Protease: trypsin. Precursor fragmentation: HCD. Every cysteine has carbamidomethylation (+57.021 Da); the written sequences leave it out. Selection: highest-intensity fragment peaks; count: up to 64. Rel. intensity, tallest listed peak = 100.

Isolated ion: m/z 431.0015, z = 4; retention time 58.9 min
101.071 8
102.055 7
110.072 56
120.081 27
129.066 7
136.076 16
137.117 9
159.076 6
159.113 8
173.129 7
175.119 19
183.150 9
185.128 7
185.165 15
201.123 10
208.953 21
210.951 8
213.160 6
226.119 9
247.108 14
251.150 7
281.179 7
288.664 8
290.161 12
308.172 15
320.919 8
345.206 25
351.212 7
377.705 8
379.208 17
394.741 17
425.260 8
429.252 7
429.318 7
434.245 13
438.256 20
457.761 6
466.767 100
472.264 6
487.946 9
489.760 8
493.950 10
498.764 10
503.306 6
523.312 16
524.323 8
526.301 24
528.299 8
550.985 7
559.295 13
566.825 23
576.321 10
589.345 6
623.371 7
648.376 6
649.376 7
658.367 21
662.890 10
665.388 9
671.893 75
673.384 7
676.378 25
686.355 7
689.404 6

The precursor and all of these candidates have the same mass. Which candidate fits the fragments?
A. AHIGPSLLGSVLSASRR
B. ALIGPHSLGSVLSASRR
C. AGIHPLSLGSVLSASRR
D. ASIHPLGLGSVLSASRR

Which one? C, AGIHPLSLGSVLSASRR. Counting the matched b and y ions gives 13 for A, 13 for B, 17 for C and 11 for D.

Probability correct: 0.99
Peak labels:
101.07: a2
110.07: imm H
129.07: b2
159.08: int. SA
173.13: int. LS-CO
175.12: y1
185.17: int. VL-CO
201.12: int. LS
213.16: int. VL
251.15: int. IH
288.66: y5 2+
308.17: int. GIH
345.21: y6 2+
351.21: a4
379.21: b4
394.74: y7 2+
429.25: y8-H2O 2+
438.26: y8 2+
457.76: y9-H2O 2+
466.77: y9 2+
472.26: y4-NH3
493.95: y14 3+
523.31: y10 2+
559.30: y5-NH3
566.83: y11 2+
576.32: y5
589.35: b6
623.37: y12 2+
658.37: b7-H2O
662.89: y13-H2O 2+
671.89: y13 2+
676.38: b7
689.40: y6